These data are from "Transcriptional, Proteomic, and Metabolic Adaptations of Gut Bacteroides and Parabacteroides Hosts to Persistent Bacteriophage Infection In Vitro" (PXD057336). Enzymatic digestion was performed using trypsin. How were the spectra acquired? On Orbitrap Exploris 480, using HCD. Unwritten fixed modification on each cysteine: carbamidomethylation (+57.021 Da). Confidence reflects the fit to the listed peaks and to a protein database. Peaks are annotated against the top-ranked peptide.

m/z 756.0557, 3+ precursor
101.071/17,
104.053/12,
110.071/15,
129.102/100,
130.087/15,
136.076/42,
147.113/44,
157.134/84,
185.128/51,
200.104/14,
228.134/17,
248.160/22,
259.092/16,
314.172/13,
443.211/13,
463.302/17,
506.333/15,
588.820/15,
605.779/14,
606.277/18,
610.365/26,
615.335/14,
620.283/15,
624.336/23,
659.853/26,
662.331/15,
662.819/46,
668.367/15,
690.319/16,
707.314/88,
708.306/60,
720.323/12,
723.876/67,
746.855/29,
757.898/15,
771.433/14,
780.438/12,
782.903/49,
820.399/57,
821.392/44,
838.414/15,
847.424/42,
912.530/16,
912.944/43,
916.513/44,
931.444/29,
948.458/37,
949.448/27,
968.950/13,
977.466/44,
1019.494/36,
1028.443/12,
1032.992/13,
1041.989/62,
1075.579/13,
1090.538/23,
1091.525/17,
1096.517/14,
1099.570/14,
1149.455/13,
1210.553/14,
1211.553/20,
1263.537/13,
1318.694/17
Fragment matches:
y1 +K: 147.11
y6: 620.28
y7 +S: 707.31
y8 +I: 820.40
y9 +Q: 948.46
y10 +A: 1019.49
y11 +A: 1090.54
b9: 1075.58
b10^2+ +T: 588.82
b11^2+ +A: 624.34
b12 +A: 1318.69
b12^2+: 659.85
b13^2+ +Q: 723.88
y1-H2O: 129.10
y1-NH3: 130.09
b11-H2O^2+: 615.34
imm. Q: 101.07
imm. Y: 136.08
Potential peptides:
* LKKENGLEYTAAQISCANGAK [0.90]
PTMs: only the fixed ones
Precursor mass error: +1.3 ppm
Explained intensity: 36%
Bond coverage: 8 of 20
Measured neutral mass: 2265.145 Da
Order not shown by the fragments: L1-Y9, C16-A20